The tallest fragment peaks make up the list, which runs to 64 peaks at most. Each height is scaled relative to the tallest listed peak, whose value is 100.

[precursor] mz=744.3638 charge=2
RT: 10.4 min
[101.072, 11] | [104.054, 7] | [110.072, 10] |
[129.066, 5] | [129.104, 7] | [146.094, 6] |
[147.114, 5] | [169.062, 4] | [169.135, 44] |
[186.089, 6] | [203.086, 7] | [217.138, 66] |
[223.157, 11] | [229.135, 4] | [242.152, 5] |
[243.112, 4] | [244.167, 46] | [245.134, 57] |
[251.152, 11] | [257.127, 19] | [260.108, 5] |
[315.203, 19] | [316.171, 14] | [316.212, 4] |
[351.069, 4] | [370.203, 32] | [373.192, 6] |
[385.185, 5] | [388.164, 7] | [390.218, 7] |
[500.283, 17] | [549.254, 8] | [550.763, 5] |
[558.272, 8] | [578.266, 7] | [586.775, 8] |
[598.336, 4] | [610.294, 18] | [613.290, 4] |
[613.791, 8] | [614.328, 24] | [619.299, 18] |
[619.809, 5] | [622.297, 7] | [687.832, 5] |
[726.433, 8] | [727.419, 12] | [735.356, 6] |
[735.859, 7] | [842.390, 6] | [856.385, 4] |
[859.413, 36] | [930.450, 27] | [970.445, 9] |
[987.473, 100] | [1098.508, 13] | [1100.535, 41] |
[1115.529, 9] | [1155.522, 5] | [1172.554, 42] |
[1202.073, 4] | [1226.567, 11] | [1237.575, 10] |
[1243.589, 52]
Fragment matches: [(147.114, "y1 +K"), (244.167, "y2 +P"), (315.203, "y3 +A"), (500.283, "y5 +GQ"), (614.328, "y6 +N"), (859.413, "y8 +NM"), (930.450, "y9 +A"), (987.473, "y10 +G"), (1115.529, "y11 +Q"), (1172.554, "y12 +G"), (586.775, "y12++"), (1243.589, "y13 +A"), (622.297, "y13++"), (245.134, "b2 +LM"), (316.171, "b3 +A"), (373.192, "b4 +G"), (558.272, "b6 +QG"), (129.104, "y1-H2O"), (842.390, "y8-NH3"), (970.445, "y10-NH3"), (1098.508, "y11-NH3"), (578.266, "y12-NH3++"), (1226.567, "y13-NH3"), (613.791, "y13-NH3++"), (856.385, "b9-H2O"), (217.138, "a2"), (735.356, "precursor-H2O++"), (129.066, "internal AG"), (186.089, "internal GQ"), (203.086, "internal MA"), (243.112, "internal GQG"), (257.127, "internal AGQ"), (260.108, "internal MAG"), (388.164, "internal MAGQ"), (101.072, "imm(Q)"), (104.054, "imm(M)"), (735.859, "precursor-H2O++ 13C")]
Sequence: LMAGQGANMNGQAPK (0.99)
Mass error: +7.4 ppm; Organism: Acididesulfobacillus acetoxydans; Precursor neutral mass: 1486.713 Da

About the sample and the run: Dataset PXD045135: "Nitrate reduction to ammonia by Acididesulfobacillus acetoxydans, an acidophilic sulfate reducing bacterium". Sampled organism(s): Acididesulfobacillus acetoxydans. The sample: strain: DSM 29876; material: cells; medium: anoxic basal medium with glycerol and yeast extract; time: mid-exponential phase; treatment: nitrate as electron acceptor (20 mM nitrate). Cleavage enzyme: trypsin. The measurements used Orbitrap Exploris 480 as the mass spectrometer and HCD for fragmentation.